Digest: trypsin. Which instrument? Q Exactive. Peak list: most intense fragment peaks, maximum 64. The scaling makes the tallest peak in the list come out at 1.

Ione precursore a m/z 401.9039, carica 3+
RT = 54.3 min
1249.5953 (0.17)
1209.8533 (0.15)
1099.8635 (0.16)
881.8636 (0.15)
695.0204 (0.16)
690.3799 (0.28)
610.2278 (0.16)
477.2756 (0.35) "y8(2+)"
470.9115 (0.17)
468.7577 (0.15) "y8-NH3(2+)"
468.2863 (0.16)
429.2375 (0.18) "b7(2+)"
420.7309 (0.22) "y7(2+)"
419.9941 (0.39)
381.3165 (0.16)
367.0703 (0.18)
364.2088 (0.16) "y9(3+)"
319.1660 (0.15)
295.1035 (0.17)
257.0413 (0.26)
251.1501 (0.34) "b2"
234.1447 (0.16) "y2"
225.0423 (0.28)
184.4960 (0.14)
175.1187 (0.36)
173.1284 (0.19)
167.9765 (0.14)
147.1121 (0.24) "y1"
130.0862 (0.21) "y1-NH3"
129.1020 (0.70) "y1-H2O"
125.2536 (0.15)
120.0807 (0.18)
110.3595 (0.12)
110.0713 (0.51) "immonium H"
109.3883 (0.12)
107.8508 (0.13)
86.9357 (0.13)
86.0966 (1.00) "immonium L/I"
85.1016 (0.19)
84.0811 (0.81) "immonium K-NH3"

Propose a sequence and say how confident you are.
LHIHRAEISK
ID confidence: high